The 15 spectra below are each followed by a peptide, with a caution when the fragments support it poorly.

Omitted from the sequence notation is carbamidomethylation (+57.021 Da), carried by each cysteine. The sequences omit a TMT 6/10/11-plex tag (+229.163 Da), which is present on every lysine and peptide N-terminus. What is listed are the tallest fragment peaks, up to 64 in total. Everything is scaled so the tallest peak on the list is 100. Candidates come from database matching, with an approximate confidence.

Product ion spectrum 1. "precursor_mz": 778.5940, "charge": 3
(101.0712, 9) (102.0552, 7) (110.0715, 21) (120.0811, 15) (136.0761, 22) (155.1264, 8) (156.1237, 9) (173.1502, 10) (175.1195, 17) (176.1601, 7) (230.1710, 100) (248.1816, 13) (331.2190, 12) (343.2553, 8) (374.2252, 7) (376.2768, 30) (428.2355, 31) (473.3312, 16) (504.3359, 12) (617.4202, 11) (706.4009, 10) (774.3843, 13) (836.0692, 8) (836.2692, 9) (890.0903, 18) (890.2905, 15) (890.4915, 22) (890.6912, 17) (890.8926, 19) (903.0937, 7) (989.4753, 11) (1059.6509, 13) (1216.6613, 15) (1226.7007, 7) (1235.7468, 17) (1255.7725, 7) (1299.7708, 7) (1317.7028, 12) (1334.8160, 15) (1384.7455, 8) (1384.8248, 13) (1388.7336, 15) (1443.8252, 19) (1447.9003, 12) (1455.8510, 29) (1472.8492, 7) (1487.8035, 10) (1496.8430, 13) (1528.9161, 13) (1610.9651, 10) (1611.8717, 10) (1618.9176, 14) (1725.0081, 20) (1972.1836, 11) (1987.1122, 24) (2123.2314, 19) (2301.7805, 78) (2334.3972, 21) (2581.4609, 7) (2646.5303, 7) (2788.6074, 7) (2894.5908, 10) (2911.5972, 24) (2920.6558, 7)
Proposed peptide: unknown

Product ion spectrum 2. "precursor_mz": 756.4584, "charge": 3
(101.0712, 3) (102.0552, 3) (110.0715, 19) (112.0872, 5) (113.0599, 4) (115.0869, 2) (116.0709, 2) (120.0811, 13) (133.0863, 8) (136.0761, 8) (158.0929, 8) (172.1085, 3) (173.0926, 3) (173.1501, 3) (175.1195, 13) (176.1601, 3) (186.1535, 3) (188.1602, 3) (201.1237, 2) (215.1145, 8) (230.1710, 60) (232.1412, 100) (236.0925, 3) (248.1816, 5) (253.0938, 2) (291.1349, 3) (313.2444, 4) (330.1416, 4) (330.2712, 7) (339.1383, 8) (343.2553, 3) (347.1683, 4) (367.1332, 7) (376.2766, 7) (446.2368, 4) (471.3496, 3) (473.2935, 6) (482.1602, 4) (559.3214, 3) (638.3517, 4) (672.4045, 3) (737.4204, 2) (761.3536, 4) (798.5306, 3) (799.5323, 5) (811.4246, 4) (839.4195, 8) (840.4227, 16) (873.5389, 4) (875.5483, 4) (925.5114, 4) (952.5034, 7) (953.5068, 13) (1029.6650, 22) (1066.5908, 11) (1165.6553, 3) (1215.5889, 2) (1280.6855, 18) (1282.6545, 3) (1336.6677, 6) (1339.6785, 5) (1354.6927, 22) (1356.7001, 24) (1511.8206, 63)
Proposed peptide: no peptide assigned

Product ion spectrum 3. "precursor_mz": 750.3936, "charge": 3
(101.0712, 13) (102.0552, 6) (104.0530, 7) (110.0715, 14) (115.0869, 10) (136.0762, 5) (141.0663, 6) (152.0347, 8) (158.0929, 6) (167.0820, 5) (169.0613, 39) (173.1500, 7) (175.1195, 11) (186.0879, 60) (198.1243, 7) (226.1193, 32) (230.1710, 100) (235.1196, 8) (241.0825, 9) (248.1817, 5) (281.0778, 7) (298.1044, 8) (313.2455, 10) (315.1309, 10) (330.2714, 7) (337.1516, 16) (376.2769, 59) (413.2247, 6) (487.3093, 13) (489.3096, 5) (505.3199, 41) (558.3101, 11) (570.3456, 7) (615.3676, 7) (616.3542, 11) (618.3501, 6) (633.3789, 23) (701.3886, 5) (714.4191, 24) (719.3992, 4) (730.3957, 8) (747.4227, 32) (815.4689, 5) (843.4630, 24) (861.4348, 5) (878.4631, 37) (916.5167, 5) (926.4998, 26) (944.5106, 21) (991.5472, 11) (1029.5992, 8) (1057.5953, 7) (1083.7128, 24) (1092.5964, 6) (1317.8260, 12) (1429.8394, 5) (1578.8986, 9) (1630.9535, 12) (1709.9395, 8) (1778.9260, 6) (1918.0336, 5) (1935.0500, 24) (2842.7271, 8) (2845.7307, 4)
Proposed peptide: not identified

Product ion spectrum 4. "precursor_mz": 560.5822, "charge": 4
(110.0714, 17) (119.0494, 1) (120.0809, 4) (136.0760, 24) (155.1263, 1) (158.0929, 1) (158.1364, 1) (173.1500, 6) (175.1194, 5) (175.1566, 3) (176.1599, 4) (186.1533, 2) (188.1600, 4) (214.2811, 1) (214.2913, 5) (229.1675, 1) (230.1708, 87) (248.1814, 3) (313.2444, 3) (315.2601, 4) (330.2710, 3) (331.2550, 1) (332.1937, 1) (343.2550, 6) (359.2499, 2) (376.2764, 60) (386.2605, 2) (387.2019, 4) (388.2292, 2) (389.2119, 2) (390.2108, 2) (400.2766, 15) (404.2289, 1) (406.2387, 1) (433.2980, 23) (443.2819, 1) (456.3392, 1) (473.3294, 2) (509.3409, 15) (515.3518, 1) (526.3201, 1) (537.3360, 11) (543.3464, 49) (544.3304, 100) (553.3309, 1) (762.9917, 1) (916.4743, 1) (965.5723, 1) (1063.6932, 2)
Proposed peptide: no peptide assigned

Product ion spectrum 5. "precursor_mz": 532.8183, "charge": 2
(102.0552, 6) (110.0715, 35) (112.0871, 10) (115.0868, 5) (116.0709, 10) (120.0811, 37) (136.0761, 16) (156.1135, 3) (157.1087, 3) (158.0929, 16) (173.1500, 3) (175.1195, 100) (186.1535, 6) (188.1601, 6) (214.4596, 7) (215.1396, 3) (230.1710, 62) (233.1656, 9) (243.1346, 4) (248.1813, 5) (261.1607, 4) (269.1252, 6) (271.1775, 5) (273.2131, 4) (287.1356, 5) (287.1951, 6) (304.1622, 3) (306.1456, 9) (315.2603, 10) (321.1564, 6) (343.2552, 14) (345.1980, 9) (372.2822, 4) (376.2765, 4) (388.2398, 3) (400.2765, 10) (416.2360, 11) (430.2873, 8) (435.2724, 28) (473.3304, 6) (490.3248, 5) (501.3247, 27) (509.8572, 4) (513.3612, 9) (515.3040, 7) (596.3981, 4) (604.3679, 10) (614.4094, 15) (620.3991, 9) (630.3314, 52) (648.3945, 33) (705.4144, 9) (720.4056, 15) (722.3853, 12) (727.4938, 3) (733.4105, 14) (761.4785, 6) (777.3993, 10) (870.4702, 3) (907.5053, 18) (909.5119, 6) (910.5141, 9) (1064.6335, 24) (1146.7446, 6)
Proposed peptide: ISAFIER (prob. 0.85)
Annotated peaks:
(102.0552, 6)[Imm-E] (110.0715, 35)[none] (112.0871, 10)[Imm-R-NH3] (115.0868, 5)[none] (116.0709, 10)[none] (120.0811, 37)[Imm-F] (136.0761, 16)[none] (156.1135, 3)[none] (157.1087, 3)[y1-H2O] (158.0929, 16)[y1-NH3] (173.1500, 3)[none] (175.1195, 100)[y1] (186.1535, 6)[none] (188.1601, 6)[none] (214.4596, 7)[none] (215.1396, 3)[none] (230.1710, 62)[tag ion] (233.1656, 9)[none] (243.1346, 4)[none] (248.1813, 5)[none] (261.1607, 4)[none] (269.1252, 6)[none] (271.1775, 5)[none] (273.2131, 4)[none] (287.1356, 5)[y2-NH3] (287.1951, 6)[none] (304.1622, 3)[y2] (306.1456, 9)[internal SAF] (315.2603, 10)[a1] (321.1564, 6)[none] (343.2552, 14)[b1] (345.1980, 9)[none] (372.2822, 4)[none] (376.2765, 4)[none] (388.2398, 3)[none] (400.2765, 10)[none] (416.2360, 11)[none] (430.2873, 8)[b2] (435.2724, 28)[none] (473.3304, 6)[a3] (490.3248, 5)[none] (501.3247, 27)[b3] (509.8572, 4)[none] (513.3612, 9)[none] (515.3040, 7)[none] (596.3981, 4)[none] (604.3679, 10)[none] (614.4094, 15)[none] (620.3991, 9)[a4] (630.3314, 52)[none] (648.3945, 33)[b4] (705.4144, 9)[none] (720.4056, 15)[none] (722.3853, 12)[y6] (727.4938, 3)[none] (733.4105, 14)[none] (761.4785, 6)[b5] (777.3993, 10)[none] (870.4702, 3)[none] (907.5053, 18)[none] (909.5119, 6)[none] (910.5141, 9)[none] (1064.6335, 24)[prec] (1146.7446, 6)[none]

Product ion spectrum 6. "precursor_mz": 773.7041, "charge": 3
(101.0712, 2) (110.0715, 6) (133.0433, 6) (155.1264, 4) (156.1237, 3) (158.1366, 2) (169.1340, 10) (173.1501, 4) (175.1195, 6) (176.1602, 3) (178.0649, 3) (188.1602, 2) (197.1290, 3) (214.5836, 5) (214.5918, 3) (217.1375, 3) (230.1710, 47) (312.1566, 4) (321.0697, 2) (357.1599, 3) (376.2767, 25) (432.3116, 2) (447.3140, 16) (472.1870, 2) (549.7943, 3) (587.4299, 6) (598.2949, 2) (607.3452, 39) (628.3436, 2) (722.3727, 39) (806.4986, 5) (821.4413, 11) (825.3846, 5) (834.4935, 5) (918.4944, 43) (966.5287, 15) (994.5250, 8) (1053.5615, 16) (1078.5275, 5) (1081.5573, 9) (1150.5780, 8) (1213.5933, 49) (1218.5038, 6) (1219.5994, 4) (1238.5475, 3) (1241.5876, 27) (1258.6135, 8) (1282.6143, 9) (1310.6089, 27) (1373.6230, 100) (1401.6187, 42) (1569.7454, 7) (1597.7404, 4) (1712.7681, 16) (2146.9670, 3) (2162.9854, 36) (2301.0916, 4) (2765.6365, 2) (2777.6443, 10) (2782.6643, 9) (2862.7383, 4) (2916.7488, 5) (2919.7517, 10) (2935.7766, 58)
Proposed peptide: unknown

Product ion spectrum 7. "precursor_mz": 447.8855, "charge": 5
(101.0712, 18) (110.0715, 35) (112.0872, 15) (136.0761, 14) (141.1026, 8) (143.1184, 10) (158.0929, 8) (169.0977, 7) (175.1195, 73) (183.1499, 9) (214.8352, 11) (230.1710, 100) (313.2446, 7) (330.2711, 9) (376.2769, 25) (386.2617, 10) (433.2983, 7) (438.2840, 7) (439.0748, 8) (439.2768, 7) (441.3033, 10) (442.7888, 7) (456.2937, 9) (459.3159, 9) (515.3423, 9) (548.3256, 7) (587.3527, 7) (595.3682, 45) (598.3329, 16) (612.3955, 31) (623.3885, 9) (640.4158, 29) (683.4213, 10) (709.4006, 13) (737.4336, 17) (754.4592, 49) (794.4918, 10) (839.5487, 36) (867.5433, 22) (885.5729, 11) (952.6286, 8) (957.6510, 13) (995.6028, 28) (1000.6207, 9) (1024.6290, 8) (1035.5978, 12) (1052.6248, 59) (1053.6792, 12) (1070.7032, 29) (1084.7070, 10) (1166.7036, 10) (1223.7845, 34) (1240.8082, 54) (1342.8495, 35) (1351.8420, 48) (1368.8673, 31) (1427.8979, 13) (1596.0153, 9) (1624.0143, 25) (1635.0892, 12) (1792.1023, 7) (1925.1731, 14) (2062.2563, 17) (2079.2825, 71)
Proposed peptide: unassigned

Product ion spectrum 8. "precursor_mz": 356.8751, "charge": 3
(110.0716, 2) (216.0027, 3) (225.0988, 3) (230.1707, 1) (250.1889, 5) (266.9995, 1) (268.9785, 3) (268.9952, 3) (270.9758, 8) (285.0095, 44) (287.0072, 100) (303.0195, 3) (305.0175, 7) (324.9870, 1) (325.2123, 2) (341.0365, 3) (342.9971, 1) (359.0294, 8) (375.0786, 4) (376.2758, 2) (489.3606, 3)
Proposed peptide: no reliable match

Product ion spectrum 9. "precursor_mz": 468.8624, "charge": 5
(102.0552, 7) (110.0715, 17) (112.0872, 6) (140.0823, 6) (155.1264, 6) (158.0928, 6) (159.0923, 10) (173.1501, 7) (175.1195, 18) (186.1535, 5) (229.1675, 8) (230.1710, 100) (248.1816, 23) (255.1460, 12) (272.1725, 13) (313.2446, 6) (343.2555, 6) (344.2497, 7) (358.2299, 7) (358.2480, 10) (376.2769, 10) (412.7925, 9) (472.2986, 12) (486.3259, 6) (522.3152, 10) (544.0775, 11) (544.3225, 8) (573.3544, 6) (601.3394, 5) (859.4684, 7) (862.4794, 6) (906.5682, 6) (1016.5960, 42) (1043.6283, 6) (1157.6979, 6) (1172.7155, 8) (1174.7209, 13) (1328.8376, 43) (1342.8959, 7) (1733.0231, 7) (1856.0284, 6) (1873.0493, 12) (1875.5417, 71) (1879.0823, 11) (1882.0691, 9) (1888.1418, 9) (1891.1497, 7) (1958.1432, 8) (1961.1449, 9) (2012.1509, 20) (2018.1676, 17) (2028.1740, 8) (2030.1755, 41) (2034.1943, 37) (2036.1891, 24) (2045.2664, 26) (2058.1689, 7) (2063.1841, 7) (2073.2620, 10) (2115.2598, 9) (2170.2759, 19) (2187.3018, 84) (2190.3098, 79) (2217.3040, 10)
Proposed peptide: LPSFVAQANRAQGQRQSPR (prob. 0.60)
Annotated peaks:
(102.0552, 7)[none] (110.0715, 17)[none] (112.0872, 6)[Imm-R-NH3] (140.0823, 6)[none] (155.1264, 6)[none] (158.0928, 6)[y1-NH3] (159.0923, 10)[none] (173.1501, 7)[none] (175.1195, 18)[y1] (186.1535, 5)[none] (229.1675, 8)[none] (230.1710, 100)[tag ion] (248.1816, 23)[none] (255.1460, 12)[y2-NH3] (272.1725, 13)[y2] (313.2446, 6)[none] (343.2555, 6)[b1] (344.2497, 7)[none] (358.2299, 7)[none] (358.2480, 10)[none] (376.2769, 10)[none] (412.7925, 9)[none] (472.2986, 12)[none] (486.3259, 6)[none] (522.3152, 10)[none] (544.0775, 11)[none] (544.3225, 8)[none] (573.3544, 6)[none] (601.3394, 5)[none] (859.4684, 7)[none] (862.4794, 6)[none] (906.5682, 6)[none] (1016.5960, 42)[none] (1043.6283, 6)[b8] (1157.6979, 6)[none] (1172.7155, 8)[none] (1174.7209, 13)[none] (1328.8376, 43)[none] (1342.8959, 7)[none] (1733.0231, 7)[none] (1856.0284, 6)[none] (1873.0493, 12)[none] (1875.5417, 71)[none] (1879.0823, 11)[none] (1882.0691, 9)[none] (1888.1418, 9)[none] (1891.1497, 7)[none] (1958.1432, 8)[none] (1961.1449, 9)[none] (2012.1509, 20)[none] (2018.1676, 17)[none] (2028.1740, 8)[none] (2030.1755, 41)[none] (2034.1943, 37)[none] (2036.1891, 24)[none] (2045.2664, 26)[none] (2058.1689, 7)[none] (2063.1841, 7)[none] (2073.2620, 10)[none] (2115.2598, 9)[none] (2170.2759, 19)[none] (2187.3018, 84)[none] (2190.3098, 79)[none] (2217.3040, 10)[none]

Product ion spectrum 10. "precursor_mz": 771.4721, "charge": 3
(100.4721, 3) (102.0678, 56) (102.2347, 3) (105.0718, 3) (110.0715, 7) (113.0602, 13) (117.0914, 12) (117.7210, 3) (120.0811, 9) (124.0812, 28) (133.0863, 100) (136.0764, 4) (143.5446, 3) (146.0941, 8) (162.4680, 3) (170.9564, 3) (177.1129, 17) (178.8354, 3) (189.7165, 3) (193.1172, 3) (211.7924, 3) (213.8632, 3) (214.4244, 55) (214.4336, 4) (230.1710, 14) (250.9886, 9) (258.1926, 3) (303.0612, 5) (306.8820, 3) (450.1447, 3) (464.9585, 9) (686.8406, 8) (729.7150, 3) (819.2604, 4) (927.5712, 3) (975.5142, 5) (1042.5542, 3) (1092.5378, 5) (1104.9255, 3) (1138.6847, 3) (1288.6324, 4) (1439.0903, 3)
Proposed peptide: unknown

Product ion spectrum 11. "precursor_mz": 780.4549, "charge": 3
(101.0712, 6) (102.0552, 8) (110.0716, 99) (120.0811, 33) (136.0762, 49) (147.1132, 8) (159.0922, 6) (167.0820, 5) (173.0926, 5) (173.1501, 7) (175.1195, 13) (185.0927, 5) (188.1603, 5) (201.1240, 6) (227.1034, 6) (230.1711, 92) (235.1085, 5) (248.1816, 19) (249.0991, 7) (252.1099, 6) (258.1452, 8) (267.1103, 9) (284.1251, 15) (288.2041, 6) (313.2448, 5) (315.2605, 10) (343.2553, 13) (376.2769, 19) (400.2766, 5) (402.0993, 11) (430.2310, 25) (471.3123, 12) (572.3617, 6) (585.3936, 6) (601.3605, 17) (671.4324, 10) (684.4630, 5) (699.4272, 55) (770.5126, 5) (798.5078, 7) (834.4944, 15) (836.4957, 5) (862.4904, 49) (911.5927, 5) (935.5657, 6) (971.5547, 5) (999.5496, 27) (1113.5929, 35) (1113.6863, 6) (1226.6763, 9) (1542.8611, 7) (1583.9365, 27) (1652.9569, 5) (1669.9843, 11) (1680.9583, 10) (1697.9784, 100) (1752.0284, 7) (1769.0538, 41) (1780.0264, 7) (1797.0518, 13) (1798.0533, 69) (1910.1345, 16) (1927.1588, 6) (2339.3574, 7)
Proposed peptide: unknown

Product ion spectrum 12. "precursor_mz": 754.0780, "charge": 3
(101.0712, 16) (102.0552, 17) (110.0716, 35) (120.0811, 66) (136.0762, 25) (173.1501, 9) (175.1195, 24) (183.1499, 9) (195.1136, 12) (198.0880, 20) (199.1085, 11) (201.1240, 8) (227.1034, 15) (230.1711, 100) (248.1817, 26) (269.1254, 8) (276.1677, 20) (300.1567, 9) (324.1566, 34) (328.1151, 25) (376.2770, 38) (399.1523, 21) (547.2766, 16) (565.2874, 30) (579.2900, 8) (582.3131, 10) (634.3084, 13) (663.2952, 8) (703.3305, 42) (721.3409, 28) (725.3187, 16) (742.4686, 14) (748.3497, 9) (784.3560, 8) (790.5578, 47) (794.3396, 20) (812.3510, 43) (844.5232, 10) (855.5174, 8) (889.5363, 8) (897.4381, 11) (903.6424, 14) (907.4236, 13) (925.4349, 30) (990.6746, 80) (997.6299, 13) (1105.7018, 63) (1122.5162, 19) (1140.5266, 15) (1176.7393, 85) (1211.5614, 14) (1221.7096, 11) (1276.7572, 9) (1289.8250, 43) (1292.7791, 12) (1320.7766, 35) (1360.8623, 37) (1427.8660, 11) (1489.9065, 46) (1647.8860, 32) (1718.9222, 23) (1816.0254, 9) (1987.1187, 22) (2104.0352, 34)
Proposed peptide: none found

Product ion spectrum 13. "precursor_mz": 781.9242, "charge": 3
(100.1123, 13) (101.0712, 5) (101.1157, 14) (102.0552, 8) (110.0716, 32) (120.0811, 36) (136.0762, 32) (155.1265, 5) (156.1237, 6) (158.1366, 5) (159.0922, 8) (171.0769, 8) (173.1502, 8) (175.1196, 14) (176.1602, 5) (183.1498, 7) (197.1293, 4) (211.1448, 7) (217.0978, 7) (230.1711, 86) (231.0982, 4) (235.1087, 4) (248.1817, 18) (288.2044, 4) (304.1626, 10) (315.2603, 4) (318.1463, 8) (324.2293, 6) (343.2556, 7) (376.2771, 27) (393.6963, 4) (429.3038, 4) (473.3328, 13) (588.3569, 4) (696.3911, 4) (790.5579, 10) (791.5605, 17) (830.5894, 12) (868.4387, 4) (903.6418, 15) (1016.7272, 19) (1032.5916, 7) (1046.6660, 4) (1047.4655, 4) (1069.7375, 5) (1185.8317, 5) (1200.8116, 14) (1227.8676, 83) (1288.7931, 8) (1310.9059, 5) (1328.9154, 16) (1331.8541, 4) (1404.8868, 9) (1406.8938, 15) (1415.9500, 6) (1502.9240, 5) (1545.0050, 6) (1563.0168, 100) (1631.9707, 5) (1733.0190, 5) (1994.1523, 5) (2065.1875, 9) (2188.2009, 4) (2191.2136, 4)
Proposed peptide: unassigned

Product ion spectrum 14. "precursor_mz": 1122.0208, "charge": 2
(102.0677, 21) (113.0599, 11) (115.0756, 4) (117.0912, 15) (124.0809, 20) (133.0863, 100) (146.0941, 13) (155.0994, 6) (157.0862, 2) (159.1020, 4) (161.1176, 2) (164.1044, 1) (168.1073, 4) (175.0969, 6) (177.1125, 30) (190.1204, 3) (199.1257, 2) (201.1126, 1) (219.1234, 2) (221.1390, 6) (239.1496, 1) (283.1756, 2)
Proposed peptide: no reliable match

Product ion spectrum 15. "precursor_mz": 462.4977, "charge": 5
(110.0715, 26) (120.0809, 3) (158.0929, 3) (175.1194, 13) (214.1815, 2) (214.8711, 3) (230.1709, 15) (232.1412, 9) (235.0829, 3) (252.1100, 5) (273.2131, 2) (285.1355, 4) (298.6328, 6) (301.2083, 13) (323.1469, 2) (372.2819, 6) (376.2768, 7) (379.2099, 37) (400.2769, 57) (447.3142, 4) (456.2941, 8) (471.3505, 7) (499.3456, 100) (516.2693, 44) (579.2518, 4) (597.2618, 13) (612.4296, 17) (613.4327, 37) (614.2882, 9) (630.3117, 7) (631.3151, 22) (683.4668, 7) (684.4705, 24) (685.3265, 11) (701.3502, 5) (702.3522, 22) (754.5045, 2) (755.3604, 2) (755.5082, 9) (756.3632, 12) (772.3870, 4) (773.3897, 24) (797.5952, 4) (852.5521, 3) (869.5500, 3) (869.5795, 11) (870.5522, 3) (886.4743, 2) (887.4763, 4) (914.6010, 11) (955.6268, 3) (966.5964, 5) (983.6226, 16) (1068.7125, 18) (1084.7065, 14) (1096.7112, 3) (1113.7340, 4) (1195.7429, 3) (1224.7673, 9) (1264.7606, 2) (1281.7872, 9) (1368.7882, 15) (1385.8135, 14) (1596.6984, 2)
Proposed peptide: RIIGAVRTLGSANLPLAK (prob. 0.25) or AVETFQKLQKAK with an M+1 precursor (prob. 0.10)
More than one peptide fits the precursor and some of the fragments.
Annotated peaks, assuming the first:
(110.0715, 26)[none] (120.0809, 3)[none] (158.0929, 3)[none] (175.1194, 13)[none] (214.1815, 2)[none] (214.8711, 3)[none] (230.1709, 15)[tag ion] (232.1412, 9)[none] (235.0829, 3)[none] (252.1100, 5)[none] (273.2131, 2)[none] (285.1355, 4)[none] (298.6328, 6)[none] (301.2083, 13)[none] (323.1469, 2)[none] (372.2819, 6)[none] (376.2768, 7)[y1] (379.2099, 37)[none] (400.2769, 57)[none] (447.3142, 4)[y2] (456.2941, 8)[none] (471.3505, 7)[none] (499.3456, 100)[b2] (516.2693, 44)[none] (579.2518, 4)[none] (597.2618, 13)[none] (612.4296, 17)[b3] (613.4327, 37)[none] (614.2882, 9)[none] (630.3117, 7)[none] (631.3151, 22)[none] (683.4668, 7)[none] (684.4705, 24)[none] (685.3265, 11)[none] (701.3502, 5)[none] (702.3522, 22)[none] (754.5045, 2)[none] (755.3604, 2)[none] (755.5082, 9)[none] (756.3632, 12)[none] (772.3870, 4)[none] (773.3897, 24)[none] (797.5952, 4)[none] (852.5521, 3)[none] (869.5500, 3)[none] (869.5795, 11)[none] (870.5522, 3)[none] (886.4743, 2)[none] (887.4763, 4)[none] (914.6010, 11)[none] (955.6268, 3)[y7] (966.5964, 5)[none] (983.6226, 16)[none] (1068.7125, 18)[a8] (1084.7065, 14)[none] (1096.7112, 3)[b8] (1113.7340, 4)[none] (1195.7429, 3)[y10-NH3] (1224.7673, 9)[none] (1264.7606, 2)[none] (1281.7872, 9)[none] (1368.7882, 15)[none] (1385.8135, 14)[none] (1596.6984, 2)[none]

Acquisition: Sample from Homo sapiens. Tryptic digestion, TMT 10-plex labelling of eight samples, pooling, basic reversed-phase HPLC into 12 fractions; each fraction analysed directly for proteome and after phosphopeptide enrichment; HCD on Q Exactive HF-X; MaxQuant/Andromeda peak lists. Digested with trypsin. Spectrometer: Q Exactive HF-X. Note that fragments of known charge are reported as if singly charged.